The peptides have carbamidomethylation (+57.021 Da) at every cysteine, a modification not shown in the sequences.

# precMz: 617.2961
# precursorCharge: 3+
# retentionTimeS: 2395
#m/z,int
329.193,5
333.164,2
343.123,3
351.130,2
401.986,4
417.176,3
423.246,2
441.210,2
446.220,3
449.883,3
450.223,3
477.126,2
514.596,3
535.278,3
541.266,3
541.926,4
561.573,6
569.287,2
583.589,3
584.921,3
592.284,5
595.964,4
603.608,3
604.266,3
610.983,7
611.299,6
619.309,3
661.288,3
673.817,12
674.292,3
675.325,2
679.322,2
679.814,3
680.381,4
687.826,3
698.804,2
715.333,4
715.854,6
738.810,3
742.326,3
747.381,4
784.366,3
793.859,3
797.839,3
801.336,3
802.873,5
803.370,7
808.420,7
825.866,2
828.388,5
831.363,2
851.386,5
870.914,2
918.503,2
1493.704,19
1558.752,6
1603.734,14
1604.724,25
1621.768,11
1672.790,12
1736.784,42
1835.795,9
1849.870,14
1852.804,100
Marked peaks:
- y13+, 1736.784
- y12-NH3+, 1604.724
- y11+, 1493.704
- p+, 1849.870
- y12-H2O+, 1603.734
- y10++, 673.817
- y13-CH4SO+, 1672.790
- y12+, 1621.768
- y6+, 808.420
- y12-NH3++ M+1, 803.370
- p-H2O+++, 611.299
- y12-NH3++, 802.873
- y9++, 592.284
- p-CH4SO+++, 595.964
Peptide candidates:
1) IDQFYDM[Oxidation]IEKEM[Oxidation]KK	probable
PTMs: oxidation on M7 and oxidation on M12
Formula: C81H128N18O27S2
Monoisotopic mass: 1848.8638 Da
Mass error: +1.5 ppm
Matched intensity: 41%
Residues the ladder does not order: D6-I8, E9-K14

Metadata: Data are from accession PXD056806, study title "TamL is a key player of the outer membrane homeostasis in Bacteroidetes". Sample species: Flavobacterium johnsoniae. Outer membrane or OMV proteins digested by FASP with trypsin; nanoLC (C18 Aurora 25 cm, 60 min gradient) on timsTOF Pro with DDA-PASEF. Sample conditions: medium: CYE medium. Protease used: trypsin. Measurements were performed with timsTOF Pro as the instrument.